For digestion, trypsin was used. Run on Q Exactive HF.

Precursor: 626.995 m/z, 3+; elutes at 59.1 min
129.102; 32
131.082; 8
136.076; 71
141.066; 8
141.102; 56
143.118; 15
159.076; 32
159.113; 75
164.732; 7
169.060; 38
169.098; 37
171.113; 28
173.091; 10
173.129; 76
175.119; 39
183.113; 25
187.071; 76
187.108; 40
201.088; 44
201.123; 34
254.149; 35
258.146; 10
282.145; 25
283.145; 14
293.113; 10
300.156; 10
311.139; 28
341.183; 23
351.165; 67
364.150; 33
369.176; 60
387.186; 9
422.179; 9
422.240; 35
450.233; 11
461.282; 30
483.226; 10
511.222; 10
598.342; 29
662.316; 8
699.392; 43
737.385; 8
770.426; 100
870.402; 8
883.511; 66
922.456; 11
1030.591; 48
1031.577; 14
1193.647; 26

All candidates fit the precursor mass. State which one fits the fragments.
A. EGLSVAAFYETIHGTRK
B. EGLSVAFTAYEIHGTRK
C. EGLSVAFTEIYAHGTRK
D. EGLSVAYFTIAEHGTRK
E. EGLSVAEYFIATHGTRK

Option E: EGLSVAEYFIATHGTRK.

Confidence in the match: 99%
Annotation: 770.426 is y7 | 173.129 is int(LS-CO) | 187.071 is b2 | 159.113 is int(SV-CO) | 136.076 is imm(Y) | 883.511 is y8 | 369.176 is b4-H2O | 1030.591 is y9 | 201.088 is int(AE) | 699.392 is y6 | 187.108 is int(SV) | 169.060 is b2-H2O | 169.098 is int(SV-H2O) | 201.123 is int(LS) | 364.150 is int(AEY) | 159.076 is a2 | 129.102 is y1-H2O | 461.282 is y4 | 598.342 is y5 | 171.113 is int(GL) | 311.139 is int(YF) | 1193.647 is y10 | 183.113 is int(LS-H2O) | 282.145 is b3-H2O | 143.118 is int(GL-CO) | 283.145 is int(YF-CO) | 258.146 is int(GLS) | 293.113 is int(EY) | 173.091 is int(AT) | 300.156 is b3 | 511.222 is int(AEYF) | 387.186 is b4